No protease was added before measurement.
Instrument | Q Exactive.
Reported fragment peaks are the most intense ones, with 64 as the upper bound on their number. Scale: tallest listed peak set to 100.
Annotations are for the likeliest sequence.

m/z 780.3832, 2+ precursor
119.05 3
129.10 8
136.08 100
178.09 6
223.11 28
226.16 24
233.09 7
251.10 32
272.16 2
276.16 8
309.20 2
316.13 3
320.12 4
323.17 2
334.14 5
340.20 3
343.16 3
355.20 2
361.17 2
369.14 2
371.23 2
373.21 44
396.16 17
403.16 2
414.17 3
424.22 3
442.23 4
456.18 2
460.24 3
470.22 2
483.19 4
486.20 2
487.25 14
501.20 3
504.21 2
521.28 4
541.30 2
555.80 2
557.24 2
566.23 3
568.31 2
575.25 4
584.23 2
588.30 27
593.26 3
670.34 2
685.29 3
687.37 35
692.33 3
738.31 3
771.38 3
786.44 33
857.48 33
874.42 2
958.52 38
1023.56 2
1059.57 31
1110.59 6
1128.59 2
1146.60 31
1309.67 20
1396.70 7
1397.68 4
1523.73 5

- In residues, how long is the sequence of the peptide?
  Residues: 14.

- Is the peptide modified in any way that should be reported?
  Modifications to report: none.

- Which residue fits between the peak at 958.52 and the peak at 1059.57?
  The difference is 101.05, which corresponds to threonine (T), residue mass 101.05.

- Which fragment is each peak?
  immonium Y = 136.08, y3 = 373.21, y9 = 958.52, y6 = 687.37, y7 = 786.44, y8 = 857.48, b2 = 251.10, y10 = 1059.57, y11 = 1146.60, a2 = 223.11, y5 = 588.30, internal-PK = 226.16, y12 = 1309.67, b3-H2O = 396.16, y4 = 487.25, y2 = 276.16, y13 = 1396.70, b2-H2O = 233.09, y10-H2O 2+ = 521.28, b4-H2O = 483.19, b3 = 414.17, prec-H2O 2+ = 771.38, b4 = 501.20, internal-NPK = 340.20, b6-H2O = 685.29, y6-NH3 = 670.34, internal-TAV = 272.16, b5-H2O = 584.23, y4-NH3 = 470.22, internal-STTA = 361.17, y3-H2O = 355.20, y11-H2O = 1128.59, internal-TAVV = 371.23

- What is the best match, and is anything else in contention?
  YSYSTTAVVTNPKE, 0.99

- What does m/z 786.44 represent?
  Assignment for m/z 786.44: y7, i.e. the last 7 residues (VVTNPKE), charge 1+.

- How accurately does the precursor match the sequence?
  Calculated m/z: 780.3830; error: +0.2 ppm.

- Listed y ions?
  y2, y3, y4, y5, y6, y7, y8, y9, y10, y11, y12 and y13.